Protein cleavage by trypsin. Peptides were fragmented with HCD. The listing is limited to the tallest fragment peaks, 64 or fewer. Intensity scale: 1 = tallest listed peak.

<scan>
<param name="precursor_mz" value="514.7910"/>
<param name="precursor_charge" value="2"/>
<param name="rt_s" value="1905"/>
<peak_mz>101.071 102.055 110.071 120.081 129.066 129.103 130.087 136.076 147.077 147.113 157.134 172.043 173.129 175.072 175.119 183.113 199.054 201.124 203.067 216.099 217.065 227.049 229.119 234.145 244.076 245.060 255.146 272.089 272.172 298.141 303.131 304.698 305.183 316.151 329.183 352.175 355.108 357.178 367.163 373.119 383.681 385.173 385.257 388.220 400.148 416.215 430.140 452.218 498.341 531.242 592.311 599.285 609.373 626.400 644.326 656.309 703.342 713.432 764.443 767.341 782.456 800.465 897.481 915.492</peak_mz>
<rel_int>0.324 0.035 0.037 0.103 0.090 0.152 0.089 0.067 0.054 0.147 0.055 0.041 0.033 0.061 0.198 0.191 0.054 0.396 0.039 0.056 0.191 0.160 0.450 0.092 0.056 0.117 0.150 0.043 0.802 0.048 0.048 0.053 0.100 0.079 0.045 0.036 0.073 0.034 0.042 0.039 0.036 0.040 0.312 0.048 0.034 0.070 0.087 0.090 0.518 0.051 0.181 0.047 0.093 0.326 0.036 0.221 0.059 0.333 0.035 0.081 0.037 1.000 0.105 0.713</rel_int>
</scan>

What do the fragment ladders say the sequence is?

The precursor ion (m/z 514.7910, charge 2+) has a neutral mass of 1027.567 Da.

Reading the y ions from the C-terminus, with water plus a proton (19.018) as the start:
y1 175.119: +156.101 = R
y2 272.172: +97.053 = P
y3 385.257: +113.085 = L/I
y4 498.341: +113.084 = L/I
y5 626.400: +128.059 = Q
y6 713.432: +87.032 = S
y7 800.465: +87.033 = S
y8 915.492: +115.027 = D
Step from the final y ion to the whole peptide (MH+): 113.08 = L/I

In the b series, reading runs from the N-terminus and begins at a proton (1.007):
b2 229.119: +228.112 = possibly D + L/I, or E + V, or M + P (order not shown)
b3 316.151: +87.032 = S
b5 531.242: +215.091 = possibly N + T, or Q + S (order not shown)
b6 644.326: +113.084 = L/I
Between the last b ion and the whole peptide (MH+ - H2O): 366.24 = residues left unassigned

This spectrum was matched to LDSSQLIPR, which has a computed mass of 1027.566 Da. Note that the steps do not separate L from I.

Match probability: 99%
Ion assignments:
- imm(Q), 101.071
- internal-SS-CO, 147.077
- internal-SS, 175.072
- y1, 175.119
- a2, 201.124
- internal-DS, 203.067
- internal-SQ, 216.099
- b2, 229.119
- y2-NH3, 255.146
- y2, 272.172
- b3-H2O, 298.141
- internal-SSQ, 303.131
- b3, 316.151
- internal-SQL, 329.183
- b4-H2O, 385.173
- y3, 385.257
- internal-SSQL, 416.215
- y4, 498.341
- b5, 531.242
- y5-NH3, 609.373
- y5, 626.400
- b6, 644.326
- y6, 713.432
- y7-H2O, 782.456
- y7, 800.465
- y8-H2O, 897.481
- y8, 915.492